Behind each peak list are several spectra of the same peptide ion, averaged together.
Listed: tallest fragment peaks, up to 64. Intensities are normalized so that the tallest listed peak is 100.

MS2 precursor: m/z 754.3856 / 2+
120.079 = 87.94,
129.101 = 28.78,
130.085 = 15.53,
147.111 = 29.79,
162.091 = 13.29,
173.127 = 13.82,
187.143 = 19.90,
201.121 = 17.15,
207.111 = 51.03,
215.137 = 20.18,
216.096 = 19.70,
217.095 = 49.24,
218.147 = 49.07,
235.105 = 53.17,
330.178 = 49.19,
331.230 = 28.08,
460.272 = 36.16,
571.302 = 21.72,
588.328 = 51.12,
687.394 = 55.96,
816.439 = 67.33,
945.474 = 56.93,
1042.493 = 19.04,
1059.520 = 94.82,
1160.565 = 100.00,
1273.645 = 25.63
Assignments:
147.111: y1 +K
218.147: y2 +A
331.230: y3 +L
460.272: y4 +E
588.328: y5 +Q
687.394: y6 +V
816.439: y7 +E
945.474: y8 +E
1059.520: y9 +N
1160.565: y10 +T
1273.645: y11 +L
235.105: b2 +FS
129.101: y1-H2O
130.085: y1-NH3
201.121: y2-NH3
571.302: y5-NH3
1042.493: y9-NH3
217.095: b2-H2O
330.178: b3-H2O
207.111: a2
187.143: internal LT-CO
215.137: internal LT
216.096: internal TN
120.079: imm. F
Peptide call: FSLTNEEVQELAK
Confidence: 0.99
Other possibilities: none
Chemical formula: C66H106N16O24 | Monoisotopic mass: 1506.7566 Da | Protein match: Phosphoenolpyruvate synthase (ppsA, P23538) | Location: 292-304 | Protein's organism: Escherichia coli | Stretches of unproven order: F1-S2

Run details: The biological material was derived from Escherichia coli. The fragments were produced by HCD.